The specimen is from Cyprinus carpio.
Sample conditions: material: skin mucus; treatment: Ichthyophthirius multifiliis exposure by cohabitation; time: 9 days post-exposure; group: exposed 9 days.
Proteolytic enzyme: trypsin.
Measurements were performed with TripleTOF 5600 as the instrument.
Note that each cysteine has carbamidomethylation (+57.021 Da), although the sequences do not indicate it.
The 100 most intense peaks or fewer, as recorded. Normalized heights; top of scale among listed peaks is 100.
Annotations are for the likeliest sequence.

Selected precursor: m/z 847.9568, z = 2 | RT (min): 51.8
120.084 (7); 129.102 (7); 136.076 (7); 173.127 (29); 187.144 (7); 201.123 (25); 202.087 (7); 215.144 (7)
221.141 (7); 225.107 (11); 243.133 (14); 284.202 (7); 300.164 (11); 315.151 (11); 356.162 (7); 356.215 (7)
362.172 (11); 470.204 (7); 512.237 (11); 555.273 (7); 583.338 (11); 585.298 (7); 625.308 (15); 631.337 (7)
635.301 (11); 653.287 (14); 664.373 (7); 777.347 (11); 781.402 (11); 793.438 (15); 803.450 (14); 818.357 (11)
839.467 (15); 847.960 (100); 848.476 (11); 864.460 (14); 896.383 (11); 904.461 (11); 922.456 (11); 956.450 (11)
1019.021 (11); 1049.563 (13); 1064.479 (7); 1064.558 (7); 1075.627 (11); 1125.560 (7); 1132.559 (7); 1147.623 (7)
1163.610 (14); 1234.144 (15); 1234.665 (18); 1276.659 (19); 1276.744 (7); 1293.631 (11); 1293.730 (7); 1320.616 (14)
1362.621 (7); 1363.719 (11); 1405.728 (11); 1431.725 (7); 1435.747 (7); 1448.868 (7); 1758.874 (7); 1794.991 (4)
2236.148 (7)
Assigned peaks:
| m/z | ion |
|---|---|
| 847.96 | precursor^2 |
| 173.13 | a2 |
| 201.12 | b2 |
| 625.31 | a7 |
| 653.29 | b7 |
| 803.45 | b16^2 |
| 635.30 | b7-H2O |
| 781.40 | b8 |
| 1363.72 | b14 |
| 631.34 | y6 |
| 1293.73 | y13 |
Proposed sequence: SINSGGHKLGLGLELEA (good)
Mods: none; Theoretical neutral mass: 1693.8999 Da; Error: -0.5 ppm; Cleavages seen: 7 of 16; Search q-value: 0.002; Residues whose order the peaks leave open: S1-I2, N3-S4, G5-H7, L9-L11, G12-E14, L15-E16